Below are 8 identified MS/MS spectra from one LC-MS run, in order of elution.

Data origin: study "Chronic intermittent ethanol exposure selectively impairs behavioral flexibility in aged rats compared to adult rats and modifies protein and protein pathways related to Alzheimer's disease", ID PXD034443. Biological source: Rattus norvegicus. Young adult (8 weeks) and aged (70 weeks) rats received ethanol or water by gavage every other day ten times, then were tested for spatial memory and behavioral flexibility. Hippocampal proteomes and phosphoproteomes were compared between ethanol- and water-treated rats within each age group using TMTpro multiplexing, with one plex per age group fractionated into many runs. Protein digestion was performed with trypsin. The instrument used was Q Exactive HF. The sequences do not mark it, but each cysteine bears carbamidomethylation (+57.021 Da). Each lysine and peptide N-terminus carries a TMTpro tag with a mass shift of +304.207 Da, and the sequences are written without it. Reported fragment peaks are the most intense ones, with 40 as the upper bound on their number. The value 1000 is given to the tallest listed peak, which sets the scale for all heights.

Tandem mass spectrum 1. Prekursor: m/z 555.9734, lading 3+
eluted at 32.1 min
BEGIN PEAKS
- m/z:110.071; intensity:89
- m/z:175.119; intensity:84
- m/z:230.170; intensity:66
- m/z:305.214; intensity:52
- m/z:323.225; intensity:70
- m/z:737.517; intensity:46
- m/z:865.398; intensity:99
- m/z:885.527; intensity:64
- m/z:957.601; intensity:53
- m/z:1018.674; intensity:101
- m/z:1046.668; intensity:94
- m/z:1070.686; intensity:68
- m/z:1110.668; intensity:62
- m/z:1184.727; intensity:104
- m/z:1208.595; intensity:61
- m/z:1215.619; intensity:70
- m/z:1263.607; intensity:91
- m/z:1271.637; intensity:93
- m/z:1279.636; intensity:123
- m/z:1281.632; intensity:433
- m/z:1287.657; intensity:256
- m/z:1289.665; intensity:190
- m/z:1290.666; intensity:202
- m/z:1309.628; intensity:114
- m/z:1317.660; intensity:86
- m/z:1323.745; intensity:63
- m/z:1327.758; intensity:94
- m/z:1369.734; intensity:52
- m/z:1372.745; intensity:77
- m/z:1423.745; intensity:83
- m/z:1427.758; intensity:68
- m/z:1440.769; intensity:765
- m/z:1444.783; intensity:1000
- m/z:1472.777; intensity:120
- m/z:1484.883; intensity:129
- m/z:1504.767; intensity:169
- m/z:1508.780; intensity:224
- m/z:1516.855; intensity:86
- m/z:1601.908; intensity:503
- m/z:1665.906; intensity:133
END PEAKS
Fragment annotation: 175.12 is y(1), 305.21 is intact tag, 737.52 is b(1), 865.40 is y(7)-CH4SO, 957.60 is b(3), 1070.69 is b(4), 1184.73 is b(5), 1665.91 is prec
Peptide call: KYGLNM(ox)CR
Est. probability: 0.90
Calculated mass: 1664.8988 Da
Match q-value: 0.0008

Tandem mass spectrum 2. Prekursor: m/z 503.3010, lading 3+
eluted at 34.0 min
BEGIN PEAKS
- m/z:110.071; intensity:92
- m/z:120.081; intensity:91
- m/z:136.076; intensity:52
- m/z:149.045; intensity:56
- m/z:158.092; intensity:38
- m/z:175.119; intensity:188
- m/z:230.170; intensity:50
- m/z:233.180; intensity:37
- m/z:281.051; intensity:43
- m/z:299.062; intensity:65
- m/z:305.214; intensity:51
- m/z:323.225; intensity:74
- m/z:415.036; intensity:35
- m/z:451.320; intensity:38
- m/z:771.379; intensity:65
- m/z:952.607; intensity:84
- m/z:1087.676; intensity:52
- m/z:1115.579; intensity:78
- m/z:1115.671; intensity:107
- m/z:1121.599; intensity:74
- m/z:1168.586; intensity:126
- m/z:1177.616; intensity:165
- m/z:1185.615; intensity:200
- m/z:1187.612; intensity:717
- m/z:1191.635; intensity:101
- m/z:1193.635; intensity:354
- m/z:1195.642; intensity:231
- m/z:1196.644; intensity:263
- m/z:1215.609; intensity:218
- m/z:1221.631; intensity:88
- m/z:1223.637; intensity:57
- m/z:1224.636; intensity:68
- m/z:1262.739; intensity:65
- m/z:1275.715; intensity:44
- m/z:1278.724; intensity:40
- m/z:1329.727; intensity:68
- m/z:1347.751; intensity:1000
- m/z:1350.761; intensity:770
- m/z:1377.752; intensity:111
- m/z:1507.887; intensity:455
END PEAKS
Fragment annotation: 120.08 is imm(F), 136.08 is imm(Y), 158.09 is y(1)-NH3, 175.12 is y(1), 305.21 is intact tag, 771.38 is y(6), 952.61 is b(3), 1087.68 is a(4), 1115.67 is b(4), 1262.74 is b(5), 1507.89 is prec
Peptide call: KQSYFAR
Est. probability: 0.90
Calculated mass: 1506.8804 Da
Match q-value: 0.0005

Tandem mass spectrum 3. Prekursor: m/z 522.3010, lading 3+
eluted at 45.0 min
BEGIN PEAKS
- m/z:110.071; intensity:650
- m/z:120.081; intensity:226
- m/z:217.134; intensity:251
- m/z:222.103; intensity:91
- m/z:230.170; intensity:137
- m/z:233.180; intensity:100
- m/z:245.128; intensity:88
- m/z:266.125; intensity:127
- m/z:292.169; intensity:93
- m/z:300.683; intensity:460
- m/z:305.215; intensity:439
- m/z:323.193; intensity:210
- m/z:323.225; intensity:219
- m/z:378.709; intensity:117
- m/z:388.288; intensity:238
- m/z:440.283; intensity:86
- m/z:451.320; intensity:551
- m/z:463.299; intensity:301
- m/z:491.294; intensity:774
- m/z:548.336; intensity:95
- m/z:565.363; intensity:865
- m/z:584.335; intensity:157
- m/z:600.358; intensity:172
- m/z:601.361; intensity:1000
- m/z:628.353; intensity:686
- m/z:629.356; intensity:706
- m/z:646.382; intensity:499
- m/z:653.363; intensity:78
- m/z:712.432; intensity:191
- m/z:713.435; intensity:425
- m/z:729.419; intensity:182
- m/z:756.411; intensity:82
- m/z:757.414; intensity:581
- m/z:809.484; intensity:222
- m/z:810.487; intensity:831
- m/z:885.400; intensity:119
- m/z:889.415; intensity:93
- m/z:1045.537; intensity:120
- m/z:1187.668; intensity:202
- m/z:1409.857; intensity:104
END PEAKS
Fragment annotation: 110.07 is imm(H), 120.08 is imm(F), 305.22 is intact tag, 378.71 is b(3)++, 451.32 is y(1), 463.30 is a(1), 491.29 is b(1), 548.34 is y(2)-NH3, 565.36 is y(2), 600.36 is a(2), 628.35 is b(2), 712.43 is y(3), 756.41 is b(3), 809.48 is y(4)
Peptide call: WHQPFNK
Est. probability: 0.99
Calculated mass: 1563.8807 Da
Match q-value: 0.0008

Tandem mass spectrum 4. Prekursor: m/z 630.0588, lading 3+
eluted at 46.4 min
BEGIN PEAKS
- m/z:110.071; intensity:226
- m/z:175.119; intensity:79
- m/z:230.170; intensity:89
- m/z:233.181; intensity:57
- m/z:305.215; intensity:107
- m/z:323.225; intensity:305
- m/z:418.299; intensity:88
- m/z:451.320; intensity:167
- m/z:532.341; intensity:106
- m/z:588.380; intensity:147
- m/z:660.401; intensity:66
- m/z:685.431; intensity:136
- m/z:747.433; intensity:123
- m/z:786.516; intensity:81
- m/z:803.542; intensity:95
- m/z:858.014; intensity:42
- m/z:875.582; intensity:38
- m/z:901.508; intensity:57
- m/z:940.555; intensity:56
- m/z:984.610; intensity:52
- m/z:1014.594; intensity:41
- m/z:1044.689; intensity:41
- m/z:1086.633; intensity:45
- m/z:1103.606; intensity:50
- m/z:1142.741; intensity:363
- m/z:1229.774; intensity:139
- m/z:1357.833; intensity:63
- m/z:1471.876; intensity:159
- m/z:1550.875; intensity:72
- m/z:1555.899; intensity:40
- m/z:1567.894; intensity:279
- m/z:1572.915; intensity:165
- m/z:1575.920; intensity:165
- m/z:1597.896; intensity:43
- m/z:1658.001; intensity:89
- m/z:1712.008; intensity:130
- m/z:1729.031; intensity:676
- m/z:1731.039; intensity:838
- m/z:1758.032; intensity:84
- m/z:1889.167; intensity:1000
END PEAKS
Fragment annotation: 175.12 is y(1), 305.22 is intact tag, 418.30 is b(1), 532.34 is b(2), 660.40 is b(3), 747.43 is b(4), 786.52 is y(4)-NH3, 803.54 is y(4), 901.51 is b(6), 1014.59 is b(7), 1044.69 is y(7)
Peptide call: LNQSPGLAPVKR
Est. probability: 0.90
Calculated mass: 1887.1551 Da
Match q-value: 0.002

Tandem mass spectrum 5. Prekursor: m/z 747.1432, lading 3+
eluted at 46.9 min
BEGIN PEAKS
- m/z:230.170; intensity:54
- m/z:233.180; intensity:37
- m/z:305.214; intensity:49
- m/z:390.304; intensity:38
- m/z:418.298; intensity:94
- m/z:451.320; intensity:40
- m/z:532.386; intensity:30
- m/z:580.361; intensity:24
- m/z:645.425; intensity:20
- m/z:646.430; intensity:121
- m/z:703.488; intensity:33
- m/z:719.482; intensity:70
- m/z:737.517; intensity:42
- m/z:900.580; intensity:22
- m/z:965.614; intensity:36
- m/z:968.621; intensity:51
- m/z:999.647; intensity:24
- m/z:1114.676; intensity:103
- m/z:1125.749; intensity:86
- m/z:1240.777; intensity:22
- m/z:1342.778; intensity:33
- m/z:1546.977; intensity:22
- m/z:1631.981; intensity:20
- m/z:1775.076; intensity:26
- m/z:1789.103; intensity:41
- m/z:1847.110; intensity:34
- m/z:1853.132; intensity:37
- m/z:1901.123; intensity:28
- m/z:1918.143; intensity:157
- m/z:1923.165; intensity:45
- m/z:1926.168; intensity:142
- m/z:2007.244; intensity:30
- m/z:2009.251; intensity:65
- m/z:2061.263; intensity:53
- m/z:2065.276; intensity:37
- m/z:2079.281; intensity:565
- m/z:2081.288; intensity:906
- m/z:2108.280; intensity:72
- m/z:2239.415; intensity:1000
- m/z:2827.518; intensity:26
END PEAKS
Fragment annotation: 305.21 is intact tag, 451.32 is y(1), 580.36 is y(2), 737.52 is b(1), 900.58 is b(2), 999.65 is b(3), 1114.68 is b(4), 1125.75 is y(4), 1240.78 is y(5), 1546.98 is b(5), 1789.10 is b(7), 2239.42 is prec
Peptide call: KYVDKLEK
Est. probability: 0.90
Calculated mass: 2238.4094 Da
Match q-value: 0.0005

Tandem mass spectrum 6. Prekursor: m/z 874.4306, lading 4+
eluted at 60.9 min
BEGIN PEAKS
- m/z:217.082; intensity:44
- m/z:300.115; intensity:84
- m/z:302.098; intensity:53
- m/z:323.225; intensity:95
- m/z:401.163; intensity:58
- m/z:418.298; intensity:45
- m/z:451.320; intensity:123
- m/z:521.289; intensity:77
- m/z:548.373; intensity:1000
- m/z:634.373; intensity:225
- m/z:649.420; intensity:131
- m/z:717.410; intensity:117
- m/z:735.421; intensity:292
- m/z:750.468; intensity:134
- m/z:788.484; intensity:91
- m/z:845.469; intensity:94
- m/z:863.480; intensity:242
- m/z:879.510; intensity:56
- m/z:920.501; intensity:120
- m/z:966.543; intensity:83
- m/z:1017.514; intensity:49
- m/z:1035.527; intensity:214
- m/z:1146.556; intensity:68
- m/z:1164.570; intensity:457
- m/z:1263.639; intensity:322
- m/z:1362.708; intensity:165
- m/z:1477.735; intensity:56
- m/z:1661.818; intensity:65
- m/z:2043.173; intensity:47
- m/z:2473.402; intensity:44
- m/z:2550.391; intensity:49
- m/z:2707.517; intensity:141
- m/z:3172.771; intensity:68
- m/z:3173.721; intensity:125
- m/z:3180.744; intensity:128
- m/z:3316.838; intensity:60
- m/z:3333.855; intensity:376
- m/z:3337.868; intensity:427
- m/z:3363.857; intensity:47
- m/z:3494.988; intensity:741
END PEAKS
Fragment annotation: 217.08 is int(DT), 302.10 is int(GDE), 451.32 is y(1), 521.29 is b(2), 548.37 is y(2), 634.37 is b(3), 649.42 is y(3), 717.41 is b(4)-H2O, 735.42 is b(4), 750.47 is y(4), 845.47 is b(5)-H2O, 863.48 is b(5), 879.51 is y(5), 920.50 is b(6), 966.54 is y(6), 1017.51 is b(7)-H2O, 1035.53 is b(7), 1146.56 is b(8)-H2O, 1164.57 is b(8), 1263.64 is b(9), 1362.71 is b(10), 1477.74 is b(11), 1661.82 is b(13)-H2O
Peptide call: TDLTQGDEVVDTTSEAGETSSTSETTPK
Est. probability: 0.99
Calculated mass: 3493.6928 Da
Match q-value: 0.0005

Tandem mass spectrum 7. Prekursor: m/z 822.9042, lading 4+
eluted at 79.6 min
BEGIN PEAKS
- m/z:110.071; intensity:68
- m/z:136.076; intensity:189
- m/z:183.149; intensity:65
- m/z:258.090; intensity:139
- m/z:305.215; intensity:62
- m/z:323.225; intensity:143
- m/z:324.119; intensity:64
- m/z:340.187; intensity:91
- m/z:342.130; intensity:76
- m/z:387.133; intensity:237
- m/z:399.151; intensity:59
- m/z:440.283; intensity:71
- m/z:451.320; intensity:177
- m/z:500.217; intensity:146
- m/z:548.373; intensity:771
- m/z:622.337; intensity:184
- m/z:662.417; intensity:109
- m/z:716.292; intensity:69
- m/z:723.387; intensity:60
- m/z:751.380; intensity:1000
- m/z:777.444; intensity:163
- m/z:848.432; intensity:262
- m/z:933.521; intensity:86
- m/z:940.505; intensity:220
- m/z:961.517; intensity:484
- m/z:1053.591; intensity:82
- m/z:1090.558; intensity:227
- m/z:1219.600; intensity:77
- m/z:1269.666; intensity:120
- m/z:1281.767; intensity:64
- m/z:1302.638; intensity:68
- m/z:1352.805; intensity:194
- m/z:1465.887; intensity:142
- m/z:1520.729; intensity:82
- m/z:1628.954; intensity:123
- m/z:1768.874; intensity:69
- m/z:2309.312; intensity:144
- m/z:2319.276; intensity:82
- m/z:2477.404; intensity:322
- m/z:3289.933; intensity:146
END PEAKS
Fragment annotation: 136.08 is imm(Y), 258.09 is int(PC), 305.22 is intact tag, 324.12 is int(DEP-H2O), 340.19 is int(EPI), 342.13 is int(DEP), 387.13 is int(PCE), 451.32 is y(1), 500.22 is int(PCEI), 548.37 is y(2), 622.34 is b(3), 662.42 is y(3), 716.29 is int(PCEISE), 723.39 is a(4), 751.38 is b(4), 777.44 is y(4), 848.43 is b(5), 933.52 is a(6), 940.51 is y(5), 961.52 is b(6), 1053.59 is y(6), 1090.56 is b(7), 1219.60 is b(8), 1269.67 is y(8), 1302.64 is b(9)-H2O, 1520.73 is b(11), 1768.87 is y(12)
Peptide call: TTDEPIEETEAPCEISELYDNPK
Est. probability: 0.99
Calculated mass: 3287.5888 Da
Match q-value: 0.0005

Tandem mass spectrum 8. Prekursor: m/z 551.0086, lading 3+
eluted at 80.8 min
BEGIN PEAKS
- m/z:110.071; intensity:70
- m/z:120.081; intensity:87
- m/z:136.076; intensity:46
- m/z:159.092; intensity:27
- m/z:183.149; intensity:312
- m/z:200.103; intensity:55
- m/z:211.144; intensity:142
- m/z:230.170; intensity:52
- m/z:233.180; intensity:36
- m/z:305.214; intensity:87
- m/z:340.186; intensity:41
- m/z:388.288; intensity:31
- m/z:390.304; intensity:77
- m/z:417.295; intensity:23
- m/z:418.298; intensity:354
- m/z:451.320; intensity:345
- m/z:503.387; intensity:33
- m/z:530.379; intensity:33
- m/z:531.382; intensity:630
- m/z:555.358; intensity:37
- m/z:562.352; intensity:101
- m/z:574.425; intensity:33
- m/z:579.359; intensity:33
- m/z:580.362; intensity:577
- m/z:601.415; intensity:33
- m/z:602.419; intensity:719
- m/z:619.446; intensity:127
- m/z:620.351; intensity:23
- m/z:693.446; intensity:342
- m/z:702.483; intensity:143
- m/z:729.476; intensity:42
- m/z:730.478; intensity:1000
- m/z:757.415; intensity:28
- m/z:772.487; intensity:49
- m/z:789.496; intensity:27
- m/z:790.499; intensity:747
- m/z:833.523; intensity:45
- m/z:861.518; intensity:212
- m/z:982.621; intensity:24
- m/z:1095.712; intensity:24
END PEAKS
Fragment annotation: 183.15 is int(PL-CO), 200.10 is int(AQ), 211.14 is int(PL), 305.21 is intact tag, 340.19 is int(PLE), 390.30 is a(1), 418.30 is b(1), 451.32 is y(1), 503.39 is a(2), 531.38 is b(2), 562.35 is y(2)-H2O, 574.43 is a(3), 580.36 is y(2), 602.42 is b(3), 693.45 is y(3), 702.48 is a(4), 730.48 is b(4), 772.49 is y(4)-H2O, 790.50 is y(4), 833.52 is a(5), 861.52 is b(5)
Peptide call: LLAQMPLEK
Est. probability: 0.99
Calculated mass: 1650.0035 Da
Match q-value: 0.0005